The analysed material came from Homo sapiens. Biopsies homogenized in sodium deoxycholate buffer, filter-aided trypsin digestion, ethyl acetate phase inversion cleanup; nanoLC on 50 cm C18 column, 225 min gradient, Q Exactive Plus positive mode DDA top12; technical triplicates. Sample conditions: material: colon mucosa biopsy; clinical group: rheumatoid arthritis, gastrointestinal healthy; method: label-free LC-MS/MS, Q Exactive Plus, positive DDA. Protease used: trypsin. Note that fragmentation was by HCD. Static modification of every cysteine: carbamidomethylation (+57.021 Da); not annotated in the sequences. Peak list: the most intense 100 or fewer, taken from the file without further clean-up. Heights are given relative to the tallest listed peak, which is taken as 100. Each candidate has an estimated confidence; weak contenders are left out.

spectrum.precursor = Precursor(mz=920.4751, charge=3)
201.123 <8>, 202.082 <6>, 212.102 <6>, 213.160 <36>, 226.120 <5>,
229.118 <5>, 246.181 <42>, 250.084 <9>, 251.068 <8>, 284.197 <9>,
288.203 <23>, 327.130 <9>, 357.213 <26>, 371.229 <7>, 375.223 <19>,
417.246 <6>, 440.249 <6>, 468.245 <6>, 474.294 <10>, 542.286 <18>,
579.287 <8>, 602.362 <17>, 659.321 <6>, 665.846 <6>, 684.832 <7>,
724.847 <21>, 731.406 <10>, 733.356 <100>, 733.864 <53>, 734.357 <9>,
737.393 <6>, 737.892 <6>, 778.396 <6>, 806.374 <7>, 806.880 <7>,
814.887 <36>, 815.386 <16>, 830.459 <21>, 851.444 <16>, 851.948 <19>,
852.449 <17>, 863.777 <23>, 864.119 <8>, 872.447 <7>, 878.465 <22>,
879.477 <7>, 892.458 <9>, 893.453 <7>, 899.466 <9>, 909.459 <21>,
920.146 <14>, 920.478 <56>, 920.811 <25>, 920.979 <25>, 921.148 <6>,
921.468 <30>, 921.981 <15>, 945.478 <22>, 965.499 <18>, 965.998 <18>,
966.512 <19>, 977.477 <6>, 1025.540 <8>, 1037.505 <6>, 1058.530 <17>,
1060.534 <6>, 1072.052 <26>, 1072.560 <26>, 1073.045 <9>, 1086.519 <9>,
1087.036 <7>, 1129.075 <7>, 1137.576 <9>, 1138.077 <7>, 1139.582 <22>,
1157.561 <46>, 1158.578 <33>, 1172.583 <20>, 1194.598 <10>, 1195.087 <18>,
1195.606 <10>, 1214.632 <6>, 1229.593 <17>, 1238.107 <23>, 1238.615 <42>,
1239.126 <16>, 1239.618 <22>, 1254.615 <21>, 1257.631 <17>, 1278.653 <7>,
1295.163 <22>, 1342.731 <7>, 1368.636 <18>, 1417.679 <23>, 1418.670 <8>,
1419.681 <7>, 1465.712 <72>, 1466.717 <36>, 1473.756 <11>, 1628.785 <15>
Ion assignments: 246.181 (y2), 284.197 (b3), 357.213 (y3-H2O), 371.229 (b4), 375.223 (y3), 468.245 (b5-H2O), 474.294 (y4), 579.287 (y10^2), 830.459 (y7), 851.444 (y14^2), 851.948 (y14^2 13C), 852.449 (y14^2 13C2), 945.478 (y8), 965.499 (y16^2), 965.998 (y16^2 13C), 1058.530 (b10), 1060.534 (y9), 1072.052 (y18^2), 1072.560 (y18^2 13C), 1087.036 (b19^2), 1129.075 (y19-NH3^2), 1137.576 (y19^2), 1138.077 (y19^2 13C), 1157.561 (y10), 1195.087 (y20^2), 1214.632 (b11), 1229.593 (y21-H2O^2), 1238.615 (y21^2), 1239.126 (y21^2 13C), 1239.618 (y21^2 13C2), 1257.631 (b22^2), 1295.163 (y22^2), 1342.731 (b12), 1417.679 (y12)
Peptide matches: {"VALSN[+0.9840]MNVIDRKPYPDDENLVEVK": "60%", "VALSNMNVIDRKPYPDDENLVEVK with an M+1 precursor": "40%"}
Measured neutral mass: 2758.403 Da